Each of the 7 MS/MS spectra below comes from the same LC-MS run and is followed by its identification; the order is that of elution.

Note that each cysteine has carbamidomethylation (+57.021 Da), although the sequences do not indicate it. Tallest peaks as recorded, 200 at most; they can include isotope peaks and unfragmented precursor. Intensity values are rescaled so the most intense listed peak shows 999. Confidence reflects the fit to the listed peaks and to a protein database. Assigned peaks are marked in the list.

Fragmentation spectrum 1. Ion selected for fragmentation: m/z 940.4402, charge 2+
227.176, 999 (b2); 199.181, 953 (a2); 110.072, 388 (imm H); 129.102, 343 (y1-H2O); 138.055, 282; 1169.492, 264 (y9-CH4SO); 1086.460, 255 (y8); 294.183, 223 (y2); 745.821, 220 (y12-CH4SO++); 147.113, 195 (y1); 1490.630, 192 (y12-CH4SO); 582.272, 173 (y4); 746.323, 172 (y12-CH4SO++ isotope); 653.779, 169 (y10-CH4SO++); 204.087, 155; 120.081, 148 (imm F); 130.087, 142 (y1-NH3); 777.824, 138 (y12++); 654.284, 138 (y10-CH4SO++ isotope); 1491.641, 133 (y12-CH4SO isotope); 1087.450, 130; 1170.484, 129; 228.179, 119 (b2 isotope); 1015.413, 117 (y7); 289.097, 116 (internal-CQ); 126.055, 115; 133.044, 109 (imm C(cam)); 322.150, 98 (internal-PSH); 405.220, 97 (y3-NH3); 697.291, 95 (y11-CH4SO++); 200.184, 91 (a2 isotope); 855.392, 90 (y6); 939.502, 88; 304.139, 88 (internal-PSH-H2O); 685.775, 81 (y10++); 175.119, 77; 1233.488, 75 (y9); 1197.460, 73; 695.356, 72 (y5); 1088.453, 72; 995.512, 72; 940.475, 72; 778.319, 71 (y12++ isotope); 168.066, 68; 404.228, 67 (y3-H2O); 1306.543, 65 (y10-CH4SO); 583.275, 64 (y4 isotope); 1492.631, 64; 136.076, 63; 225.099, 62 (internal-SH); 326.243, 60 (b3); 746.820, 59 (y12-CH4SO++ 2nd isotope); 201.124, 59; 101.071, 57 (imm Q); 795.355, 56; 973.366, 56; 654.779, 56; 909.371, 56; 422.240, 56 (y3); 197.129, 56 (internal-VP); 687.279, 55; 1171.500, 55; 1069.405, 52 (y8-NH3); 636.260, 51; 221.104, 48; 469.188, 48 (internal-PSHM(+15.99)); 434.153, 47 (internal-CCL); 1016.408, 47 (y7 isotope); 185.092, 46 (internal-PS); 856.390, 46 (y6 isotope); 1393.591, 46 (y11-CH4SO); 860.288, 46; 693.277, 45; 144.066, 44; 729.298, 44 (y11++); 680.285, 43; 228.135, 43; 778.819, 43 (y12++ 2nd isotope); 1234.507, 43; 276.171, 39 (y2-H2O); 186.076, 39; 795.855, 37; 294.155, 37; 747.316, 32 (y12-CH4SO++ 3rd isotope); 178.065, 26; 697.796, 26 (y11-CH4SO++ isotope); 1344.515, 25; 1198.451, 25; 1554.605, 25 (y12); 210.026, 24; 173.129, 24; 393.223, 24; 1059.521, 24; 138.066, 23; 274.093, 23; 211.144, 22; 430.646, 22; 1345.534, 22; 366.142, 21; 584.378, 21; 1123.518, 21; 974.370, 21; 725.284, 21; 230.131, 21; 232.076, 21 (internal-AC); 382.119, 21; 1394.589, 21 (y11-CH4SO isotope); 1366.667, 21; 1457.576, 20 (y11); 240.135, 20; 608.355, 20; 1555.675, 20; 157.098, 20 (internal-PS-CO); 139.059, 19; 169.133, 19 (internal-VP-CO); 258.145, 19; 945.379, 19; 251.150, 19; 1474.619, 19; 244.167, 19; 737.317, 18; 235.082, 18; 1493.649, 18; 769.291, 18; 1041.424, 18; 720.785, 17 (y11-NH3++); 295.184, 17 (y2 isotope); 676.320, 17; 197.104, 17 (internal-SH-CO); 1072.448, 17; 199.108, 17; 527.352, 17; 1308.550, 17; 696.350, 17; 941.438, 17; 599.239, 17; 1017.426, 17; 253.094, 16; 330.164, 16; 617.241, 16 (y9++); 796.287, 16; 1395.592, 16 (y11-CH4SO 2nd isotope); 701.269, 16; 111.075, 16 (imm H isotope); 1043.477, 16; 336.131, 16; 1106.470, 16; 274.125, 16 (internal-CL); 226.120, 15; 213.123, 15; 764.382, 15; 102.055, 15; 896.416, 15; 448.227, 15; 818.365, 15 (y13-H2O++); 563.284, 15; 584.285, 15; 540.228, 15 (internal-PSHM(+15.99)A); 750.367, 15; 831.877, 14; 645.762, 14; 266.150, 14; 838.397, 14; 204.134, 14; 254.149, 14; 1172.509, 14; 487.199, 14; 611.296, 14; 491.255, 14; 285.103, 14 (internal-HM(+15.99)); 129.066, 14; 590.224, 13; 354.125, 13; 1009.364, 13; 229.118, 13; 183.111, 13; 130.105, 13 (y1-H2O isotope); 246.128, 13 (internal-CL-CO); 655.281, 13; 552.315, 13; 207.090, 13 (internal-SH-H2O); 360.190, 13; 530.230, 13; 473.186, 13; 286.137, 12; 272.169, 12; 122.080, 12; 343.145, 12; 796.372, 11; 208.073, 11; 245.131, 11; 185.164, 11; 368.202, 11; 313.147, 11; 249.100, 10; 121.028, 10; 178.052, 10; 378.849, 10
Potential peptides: {"LIVPSHM(+15.99)ACCLCQFK": 0.99}
Modifications: oxidation on M7; Error: +2.4 ppm; Matched intensity: 67%; From protein: Leucine-rich repeat-containing protein 37A3 (LRRC37A3, O60309); Protein positions: 1018-1032; Organism: Homo sapiens; Precursor neutral mass: 1878.866 Da; Residues whose order the peaks leave open: none

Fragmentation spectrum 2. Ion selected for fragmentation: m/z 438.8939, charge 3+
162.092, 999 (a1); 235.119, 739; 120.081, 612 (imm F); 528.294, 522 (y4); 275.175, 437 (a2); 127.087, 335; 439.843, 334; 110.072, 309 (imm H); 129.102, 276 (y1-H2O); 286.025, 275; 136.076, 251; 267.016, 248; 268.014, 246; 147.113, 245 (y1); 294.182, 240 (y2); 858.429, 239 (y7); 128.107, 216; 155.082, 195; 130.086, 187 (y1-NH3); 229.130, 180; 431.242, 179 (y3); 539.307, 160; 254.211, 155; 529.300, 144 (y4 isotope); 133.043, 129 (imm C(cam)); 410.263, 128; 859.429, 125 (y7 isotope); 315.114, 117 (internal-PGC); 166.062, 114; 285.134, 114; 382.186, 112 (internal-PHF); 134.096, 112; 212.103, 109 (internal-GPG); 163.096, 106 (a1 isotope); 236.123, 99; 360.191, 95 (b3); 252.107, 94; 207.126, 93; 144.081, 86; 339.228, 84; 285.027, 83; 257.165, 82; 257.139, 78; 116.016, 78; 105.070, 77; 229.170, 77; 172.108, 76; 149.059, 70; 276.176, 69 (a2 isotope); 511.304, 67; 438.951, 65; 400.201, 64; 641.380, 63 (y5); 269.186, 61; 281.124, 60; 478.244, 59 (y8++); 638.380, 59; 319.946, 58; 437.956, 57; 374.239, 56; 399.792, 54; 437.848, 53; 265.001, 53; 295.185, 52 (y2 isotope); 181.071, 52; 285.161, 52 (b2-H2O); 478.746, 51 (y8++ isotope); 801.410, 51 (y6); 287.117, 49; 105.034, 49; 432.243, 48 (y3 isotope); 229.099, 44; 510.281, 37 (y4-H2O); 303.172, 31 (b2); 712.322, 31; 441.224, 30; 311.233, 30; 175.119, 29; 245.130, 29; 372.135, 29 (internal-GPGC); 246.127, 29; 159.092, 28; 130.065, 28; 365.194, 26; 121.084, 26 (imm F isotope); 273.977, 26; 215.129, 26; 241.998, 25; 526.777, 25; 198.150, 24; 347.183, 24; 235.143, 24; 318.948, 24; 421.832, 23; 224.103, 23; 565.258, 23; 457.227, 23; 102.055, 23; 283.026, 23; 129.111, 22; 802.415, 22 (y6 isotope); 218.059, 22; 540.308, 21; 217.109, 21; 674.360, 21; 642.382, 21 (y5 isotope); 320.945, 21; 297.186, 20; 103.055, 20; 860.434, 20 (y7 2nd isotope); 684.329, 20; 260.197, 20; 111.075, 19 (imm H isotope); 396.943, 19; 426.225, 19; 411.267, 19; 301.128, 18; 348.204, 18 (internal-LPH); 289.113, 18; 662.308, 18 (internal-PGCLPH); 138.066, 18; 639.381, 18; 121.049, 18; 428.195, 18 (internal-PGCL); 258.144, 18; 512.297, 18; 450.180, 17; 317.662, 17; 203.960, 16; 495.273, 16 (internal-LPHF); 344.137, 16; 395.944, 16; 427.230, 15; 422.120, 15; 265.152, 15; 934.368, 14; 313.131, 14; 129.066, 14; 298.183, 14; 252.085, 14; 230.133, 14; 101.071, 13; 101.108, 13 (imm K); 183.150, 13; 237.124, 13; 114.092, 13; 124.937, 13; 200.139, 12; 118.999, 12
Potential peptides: {"(+42.01)-FIGPGCLPHFK": 0.99}
Modifications: acetylation on the N-terminus; Error: +0.6 ppm; Matched intensity: 46%; From protein: Acrosin (ACR, P10323); Protein positions: 157-167; Organism: Homo sapiens; Precursor neutral mass: 1313.660 Da; Residues whose order the peaks leave open: F1-I2

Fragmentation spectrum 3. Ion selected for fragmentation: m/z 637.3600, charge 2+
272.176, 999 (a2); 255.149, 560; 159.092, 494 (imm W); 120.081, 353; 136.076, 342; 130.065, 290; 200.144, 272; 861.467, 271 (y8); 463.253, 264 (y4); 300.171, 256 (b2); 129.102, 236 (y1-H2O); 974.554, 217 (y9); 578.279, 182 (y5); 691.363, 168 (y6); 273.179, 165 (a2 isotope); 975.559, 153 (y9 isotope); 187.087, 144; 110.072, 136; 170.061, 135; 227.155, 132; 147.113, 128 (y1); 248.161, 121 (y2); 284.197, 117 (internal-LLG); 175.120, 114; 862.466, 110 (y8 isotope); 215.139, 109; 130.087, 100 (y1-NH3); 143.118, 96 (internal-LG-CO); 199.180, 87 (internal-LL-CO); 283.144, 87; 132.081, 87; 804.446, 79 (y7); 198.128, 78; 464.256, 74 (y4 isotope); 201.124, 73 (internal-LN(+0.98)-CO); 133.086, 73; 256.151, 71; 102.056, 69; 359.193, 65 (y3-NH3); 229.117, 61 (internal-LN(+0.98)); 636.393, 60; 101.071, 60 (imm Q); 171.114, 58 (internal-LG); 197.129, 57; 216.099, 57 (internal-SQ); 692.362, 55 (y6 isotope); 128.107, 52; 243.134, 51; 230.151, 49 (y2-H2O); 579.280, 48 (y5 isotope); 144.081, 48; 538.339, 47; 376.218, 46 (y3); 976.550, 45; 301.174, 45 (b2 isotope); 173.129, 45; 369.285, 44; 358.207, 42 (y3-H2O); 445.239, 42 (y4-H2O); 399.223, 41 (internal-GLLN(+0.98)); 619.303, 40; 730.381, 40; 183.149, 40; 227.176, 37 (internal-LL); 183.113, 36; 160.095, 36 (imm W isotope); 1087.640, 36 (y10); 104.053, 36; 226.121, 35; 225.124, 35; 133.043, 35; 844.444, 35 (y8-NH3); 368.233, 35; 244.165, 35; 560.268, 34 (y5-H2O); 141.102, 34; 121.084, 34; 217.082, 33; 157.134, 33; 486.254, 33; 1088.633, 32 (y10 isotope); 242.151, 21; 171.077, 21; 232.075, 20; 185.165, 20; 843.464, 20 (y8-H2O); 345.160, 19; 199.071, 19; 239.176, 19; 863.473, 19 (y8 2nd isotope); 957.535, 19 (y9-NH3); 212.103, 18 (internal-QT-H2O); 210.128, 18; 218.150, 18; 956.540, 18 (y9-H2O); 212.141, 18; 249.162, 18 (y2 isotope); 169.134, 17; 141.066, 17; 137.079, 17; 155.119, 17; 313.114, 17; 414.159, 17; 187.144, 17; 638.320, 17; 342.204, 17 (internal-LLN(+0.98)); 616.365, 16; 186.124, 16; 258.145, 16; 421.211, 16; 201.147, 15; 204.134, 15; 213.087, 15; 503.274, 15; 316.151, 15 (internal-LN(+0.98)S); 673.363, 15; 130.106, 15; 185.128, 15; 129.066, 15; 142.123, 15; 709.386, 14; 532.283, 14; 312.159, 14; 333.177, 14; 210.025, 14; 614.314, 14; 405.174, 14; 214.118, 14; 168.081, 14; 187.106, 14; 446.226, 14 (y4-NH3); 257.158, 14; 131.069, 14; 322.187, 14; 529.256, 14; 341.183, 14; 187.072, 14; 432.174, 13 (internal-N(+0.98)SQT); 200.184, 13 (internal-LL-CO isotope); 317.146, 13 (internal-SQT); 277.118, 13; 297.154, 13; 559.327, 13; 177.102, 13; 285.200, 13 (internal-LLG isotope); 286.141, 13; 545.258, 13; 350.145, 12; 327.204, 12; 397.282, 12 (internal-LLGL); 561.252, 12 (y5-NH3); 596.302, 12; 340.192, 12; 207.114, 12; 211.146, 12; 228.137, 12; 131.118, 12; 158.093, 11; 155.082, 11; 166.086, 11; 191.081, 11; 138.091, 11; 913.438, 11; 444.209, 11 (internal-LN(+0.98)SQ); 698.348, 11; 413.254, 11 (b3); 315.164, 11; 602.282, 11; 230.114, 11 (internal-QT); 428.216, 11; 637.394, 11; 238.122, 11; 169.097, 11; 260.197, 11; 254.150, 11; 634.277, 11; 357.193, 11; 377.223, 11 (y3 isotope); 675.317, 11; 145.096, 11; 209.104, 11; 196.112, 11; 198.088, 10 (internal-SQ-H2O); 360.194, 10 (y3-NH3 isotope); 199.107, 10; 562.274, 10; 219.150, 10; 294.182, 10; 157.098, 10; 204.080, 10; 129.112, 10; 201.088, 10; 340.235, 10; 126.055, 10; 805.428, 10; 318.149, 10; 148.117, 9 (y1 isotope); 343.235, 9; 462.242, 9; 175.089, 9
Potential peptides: {"WLLGLLN(+0.98)SQTK": 0.99}
Modifications: deamidation on N7; Error: -1.8 ppm; Matched intensity: 51%; From protein: Malonyl-CoA decarboxylase, mitochondrial (MLYCD, O95822); Protein positions: 337-347; Organism: Homo sapiens; Precursor neutral mass: 1272.705 Da; Residues whose order the peaks leave open: none

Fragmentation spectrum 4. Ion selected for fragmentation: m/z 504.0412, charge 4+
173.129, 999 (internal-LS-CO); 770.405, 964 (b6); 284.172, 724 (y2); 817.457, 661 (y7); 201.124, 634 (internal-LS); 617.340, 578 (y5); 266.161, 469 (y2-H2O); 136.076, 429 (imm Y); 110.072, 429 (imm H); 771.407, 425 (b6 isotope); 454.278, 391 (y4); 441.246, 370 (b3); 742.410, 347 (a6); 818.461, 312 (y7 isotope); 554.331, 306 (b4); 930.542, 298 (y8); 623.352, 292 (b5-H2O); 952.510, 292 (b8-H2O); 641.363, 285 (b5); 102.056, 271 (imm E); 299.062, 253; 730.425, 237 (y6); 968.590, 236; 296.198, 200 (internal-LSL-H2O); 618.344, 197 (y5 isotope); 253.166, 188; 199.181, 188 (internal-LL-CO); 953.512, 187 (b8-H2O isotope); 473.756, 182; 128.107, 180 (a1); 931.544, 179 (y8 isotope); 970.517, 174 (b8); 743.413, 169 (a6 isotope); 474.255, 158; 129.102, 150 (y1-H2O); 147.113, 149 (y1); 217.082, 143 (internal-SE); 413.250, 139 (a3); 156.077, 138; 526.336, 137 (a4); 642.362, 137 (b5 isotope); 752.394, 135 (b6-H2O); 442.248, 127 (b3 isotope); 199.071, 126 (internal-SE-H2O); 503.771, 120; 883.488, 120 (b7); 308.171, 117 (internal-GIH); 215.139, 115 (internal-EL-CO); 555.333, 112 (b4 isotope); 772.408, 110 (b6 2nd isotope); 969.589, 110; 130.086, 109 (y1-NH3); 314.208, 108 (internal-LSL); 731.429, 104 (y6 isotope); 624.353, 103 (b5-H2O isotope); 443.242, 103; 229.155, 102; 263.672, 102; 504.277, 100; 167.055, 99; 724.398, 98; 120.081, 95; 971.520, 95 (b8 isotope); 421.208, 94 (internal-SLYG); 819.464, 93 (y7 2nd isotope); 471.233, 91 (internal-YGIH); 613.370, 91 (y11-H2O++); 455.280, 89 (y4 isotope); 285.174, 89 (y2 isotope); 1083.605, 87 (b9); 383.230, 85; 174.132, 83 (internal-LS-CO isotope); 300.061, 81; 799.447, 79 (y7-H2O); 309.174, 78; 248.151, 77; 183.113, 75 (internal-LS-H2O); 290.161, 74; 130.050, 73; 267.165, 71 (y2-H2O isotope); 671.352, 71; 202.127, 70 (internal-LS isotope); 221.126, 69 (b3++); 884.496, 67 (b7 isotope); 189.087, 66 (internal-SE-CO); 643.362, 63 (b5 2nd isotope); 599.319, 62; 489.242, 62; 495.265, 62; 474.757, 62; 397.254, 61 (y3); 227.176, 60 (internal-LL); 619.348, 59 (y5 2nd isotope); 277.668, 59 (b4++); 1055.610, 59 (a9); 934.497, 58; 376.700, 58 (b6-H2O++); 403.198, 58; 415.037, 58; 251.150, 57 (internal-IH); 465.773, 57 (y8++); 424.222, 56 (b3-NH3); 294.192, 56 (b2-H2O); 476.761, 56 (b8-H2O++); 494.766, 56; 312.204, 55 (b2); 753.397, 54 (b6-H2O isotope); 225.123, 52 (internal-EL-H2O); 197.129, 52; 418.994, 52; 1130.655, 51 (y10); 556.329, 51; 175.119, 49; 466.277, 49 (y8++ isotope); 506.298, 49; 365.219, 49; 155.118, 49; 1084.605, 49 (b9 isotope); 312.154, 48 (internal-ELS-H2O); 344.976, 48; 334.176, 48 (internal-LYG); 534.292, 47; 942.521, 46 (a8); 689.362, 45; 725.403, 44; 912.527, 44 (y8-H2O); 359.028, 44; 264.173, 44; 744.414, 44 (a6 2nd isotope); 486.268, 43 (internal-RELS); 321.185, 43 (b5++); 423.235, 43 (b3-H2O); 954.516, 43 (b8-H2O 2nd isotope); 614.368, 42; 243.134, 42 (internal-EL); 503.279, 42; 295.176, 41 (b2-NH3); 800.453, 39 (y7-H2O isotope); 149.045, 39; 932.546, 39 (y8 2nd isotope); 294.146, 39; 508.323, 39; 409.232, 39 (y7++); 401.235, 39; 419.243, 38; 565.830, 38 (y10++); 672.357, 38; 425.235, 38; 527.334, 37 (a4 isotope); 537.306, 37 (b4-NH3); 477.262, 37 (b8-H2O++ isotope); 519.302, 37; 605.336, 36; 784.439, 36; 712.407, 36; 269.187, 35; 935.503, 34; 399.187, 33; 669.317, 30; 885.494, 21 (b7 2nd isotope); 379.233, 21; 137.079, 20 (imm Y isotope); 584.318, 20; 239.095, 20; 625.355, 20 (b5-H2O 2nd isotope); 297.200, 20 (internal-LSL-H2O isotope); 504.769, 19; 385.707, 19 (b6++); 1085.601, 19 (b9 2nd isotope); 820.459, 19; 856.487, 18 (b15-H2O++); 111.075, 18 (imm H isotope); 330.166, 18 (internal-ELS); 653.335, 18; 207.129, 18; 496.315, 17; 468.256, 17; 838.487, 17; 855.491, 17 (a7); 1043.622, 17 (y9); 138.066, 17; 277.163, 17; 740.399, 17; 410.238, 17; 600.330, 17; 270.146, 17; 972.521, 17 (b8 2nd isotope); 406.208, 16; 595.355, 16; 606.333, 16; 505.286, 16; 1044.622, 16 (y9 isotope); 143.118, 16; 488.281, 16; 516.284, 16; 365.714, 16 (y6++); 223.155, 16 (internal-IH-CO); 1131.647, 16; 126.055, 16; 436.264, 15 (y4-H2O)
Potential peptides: {"(+42.01)-LRELSELSLLSLYGIHK": 0.99}
Modifications: acetylation on the N-terminus; Error: +2.5 ppm; Matched intensity: 78%; From protein: Prostatic acid phosphatase (ACP3, P15309); Protein positions: 235-251; Organism: Homo sapiens; Precursor neutral mass: 2012.136 Da; Residues whose order the peaks leave open: L1-R2

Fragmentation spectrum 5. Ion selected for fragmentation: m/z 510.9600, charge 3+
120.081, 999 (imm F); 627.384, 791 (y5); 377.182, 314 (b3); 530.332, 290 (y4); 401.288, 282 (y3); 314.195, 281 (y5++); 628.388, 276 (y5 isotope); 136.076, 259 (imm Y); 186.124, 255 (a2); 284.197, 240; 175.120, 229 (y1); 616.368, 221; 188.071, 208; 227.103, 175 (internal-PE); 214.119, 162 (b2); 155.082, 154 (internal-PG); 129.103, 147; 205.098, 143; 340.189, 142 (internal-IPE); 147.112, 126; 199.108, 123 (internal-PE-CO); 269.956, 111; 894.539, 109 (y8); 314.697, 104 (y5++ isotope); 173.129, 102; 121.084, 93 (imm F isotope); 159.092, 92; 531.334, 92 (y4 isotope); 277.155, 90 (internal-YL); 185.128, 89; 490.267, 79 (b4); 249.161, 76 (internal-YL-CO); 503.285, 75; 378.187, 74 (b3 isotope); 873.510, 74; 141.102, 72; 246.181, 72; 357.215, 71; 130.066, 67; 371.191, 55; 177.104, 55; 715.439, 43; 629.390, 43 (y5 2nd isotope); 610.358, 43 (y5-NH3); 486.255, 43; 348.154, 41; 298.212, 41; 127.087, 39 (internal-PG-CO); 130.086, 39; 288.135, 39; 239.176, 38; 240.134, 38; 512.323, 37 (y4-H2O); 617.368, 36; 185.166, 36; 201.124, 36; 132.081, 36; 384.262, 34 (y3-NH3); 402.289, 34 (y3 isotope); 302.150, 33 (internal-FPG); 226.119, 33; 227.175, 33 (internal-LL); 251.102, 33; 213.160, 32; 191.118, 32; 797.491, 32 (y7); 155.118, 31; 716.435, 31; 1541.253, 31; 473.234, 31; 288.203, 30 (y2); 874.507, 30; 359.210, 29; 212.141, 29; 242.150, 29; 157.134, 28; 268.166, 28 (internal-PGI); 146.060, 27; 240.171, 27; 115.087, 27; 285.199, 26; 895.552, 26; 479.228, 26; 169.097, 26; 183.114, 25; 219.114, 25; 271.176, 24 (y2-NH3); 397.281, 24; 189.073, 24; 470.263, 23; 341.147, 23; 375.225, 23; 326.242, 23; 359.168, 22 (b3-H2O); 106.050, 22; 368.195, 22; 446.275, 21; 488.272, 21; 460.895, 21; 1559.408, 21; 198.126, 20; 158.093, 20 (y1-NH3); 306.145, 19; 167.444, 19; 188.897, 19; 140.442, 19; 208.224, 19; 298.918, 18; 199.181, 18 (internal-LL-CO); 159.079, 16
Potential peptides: {"NVYLFPGIPELLR": 0.99}
Modifications: none; Error: -1.6 ppm; Matched intensity: 63%; From protein: FAD synthase (FLAD1, Q8NFF5); Protein positions: 250-262; Organism: Homo sapiens; Precursor neutral mass: 1529.858 Da; Residues whose order the peaks leave open: N1-V2, G7-I8

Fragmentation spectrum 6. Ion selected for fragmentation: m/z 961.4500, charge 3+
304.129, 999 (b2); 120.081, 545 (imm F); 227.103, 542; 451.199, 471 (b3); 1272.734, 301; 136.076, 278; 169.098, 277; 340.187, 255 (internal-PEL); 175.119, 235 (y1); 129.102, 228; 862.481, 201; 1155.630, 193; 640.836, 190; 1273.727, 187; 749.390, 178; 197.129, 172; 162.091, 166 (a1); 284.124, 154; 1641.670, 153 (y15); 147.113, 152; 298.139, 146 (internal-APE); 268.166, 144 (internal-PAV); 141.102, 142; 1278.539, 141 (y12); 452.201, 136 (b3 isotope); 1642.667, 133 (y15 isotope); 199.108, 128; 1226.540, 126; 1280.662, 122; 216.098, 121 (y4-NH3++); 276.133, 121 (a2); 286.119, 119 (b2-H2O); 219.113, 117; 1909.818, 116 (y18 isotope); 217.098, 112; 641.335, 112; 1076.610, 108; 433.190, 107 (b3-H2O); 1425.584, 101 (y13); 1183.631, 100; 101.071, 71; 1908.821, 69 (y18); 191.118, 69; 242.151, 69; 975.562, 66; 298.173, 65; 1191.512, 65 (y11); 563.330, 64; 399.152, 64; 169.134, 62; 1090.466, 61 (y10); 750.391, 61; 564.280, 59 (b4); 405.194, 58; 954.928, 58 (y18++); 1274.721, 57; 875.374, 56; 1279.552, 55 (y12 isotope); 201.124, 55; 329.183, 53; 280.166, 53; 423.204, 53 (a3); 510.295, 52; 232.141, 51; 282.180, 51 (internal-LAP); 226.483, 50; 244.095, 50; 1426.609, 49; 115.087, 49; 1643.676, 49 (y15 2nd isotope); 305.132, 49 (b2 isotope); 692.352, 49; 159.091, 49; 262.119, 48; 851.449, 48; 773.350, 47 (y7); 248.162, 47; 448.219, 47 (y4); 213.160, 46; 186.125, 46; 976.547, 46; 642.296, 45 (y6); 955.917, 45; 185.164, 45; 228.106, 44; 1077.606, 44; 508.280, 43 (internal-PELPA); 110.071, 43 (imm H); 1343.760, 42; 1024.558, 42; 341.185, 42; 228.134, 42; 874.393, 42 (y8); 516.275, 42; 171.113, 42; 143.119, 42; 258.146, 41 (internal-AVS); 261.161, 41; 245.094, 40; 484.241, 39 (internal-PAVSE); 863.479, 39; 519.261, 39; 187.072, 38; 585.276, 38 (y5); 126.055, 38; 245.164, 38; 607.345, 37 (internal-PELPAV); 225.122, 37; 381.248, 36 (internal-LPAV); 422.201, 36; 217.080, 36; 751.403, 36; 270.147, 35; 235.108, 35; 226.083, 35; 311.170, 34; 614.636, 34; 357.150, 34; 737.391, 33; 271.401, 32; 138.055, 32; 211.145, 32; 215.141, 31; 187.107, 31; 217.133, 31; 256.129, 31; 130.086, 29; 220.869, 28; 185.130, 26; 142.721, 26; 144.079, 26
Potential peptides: {"(+42.01)-FNFLAPELPAVSEFSTSETMGHSADR": 0.99}
Modifications: acetylation on the N-terminus; Error: +1.8 ppm; Matched intensity: 42%; From protein: Trifunctional enzyme subunit beta, mitochondrial (HADHB, P55084); Protein positions: 204-229; Organism: Homo sapiens; Precursor neutral mass: 2881.328 Da; Residues whose order the peaks leave open: F1-N2, A5-L8, P9-V11, S12-E13, S17-E18, S23-D25

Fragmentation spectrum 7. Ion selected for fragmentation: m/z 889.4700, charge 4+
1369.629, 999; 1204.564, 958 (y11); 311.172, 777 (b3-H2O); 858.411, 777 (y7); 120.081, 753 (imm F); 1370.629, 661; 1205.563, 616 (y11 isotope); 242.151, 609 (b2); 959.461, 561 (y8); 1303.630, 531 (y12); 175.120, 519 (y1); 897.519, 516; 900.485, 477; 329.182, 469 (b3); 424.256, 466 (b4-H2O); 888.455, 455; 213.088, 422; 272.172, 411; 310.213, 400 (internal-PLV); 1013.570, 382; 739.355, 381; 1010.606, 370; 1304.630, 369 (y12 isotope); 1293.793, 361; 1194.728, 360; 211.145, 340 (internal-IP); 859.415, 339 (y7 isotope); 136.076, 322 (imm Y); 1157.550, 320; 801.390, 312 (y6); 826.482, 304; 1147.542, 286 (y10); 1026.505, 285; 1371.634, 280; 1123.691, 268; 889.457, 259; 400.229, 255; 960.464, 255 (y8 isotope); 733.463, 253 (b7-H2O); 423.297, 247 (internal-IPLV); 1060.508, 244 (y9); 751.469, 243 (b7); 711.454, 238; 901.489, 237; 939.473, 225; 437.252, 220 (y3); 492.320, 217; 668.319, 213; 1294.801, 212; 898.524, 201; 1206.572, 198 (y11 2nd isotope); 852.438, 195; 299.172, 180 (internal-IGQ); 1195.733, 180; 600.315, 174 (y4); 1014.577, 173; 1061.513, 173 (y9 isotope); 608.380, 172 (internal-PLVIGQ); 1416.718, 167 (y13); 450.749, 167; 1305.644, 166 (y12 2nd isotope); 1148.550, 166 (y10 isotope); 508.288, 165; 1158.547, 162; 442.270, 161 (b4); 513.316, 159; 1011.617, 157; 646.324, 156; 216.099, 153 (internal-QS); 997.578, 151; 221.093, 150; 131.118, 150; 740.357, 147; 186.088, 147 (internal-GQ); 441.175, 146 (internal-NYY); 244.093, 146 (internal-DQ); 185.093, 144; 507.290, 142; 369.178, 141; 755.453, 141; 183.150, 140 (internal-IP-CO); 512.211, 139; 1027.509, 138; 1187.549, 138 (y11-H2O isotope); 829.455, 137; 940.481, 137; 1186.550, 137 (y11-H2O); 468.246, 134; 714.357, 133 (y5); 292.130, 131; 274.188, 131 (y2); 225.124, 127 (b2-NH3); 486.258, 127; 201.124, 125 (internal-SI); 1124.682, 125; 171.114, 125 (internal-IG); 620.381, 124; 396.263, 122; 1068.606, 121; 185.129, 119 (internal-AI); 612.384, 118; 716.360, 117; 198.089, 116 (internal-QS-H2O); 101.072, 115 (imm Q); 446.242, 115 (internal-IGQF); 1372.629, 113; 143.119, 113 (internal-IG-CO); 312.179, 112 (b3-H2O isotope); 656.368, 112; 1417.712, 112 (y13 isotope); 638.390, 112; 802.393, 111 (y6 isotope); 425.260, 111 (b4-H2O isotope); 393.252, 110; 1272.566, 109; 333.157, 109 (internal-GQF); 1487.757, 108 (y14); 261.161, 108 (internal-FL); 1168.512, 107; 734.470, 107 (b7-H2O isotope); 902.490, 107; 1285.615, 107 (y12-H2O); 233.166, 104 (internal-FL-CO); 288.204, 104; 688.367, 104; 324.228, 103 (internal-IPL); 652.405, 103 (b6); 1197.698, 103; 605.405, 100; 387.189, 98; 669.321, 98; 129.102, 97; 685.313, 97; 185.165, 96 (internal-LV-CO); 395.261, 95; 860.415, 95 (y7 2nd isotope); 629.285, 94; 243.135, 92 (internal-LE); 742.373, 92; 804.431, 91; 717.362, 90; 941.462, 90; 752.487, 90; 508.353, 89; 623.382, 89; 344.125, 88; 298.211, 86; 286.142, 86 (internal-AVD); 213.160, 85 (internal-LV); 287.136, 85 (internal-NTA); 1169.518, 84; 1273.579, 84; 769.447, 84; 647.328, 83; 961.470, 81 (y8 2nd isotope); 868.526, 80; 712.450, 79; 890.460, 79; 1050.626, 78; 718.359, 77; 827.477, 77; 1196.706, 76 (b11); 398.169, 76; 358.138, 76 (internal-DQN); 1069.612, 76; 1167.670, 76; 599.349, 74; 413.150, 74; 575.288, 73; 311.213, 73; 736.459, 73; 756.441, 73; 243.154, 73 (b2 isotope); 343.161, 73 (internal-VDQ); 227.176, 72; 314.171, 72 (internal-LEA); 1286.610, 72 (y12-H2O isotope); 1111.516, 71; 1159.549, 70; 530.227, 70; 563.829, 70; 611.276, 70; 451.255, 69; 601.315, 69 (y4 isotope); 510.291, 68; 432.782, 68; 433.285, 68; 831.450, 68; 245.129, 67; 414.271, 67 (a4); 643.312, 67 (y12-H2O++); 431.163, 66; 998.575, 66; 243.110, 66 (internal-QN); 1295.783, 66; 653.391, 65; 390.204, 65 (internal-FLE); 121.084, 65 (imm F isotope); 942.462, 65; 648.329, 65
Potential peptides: {"IQSIPLVIGQFLEAVDQNTAIVGSTTGSNYYVR picked at isotope +1": 0.85}
Modifications: none; Matched intensity: 48%; From protein: 26S proteasome regulatory subunit 6B (PSMC4, P43686); Protein positions: 82-114; Organism: Homo sapiens; Precursor neutral mass: 3553.851 Da (M+1 peak); Residues whose order the peaks leave open: I1-Q2, P5-L6, I8-F11, L12-T19

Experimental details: Sample species: Homo sapiens. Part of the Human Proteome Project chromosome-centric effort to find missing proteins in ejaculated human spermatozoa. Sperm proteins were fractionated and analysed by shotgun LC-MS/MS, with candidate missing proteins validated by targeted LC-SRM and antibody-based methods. Experimental condition: material: ejaculated spermatozoa. The protein sample was treated with trypsin for digestion. Fragmentation = HCD.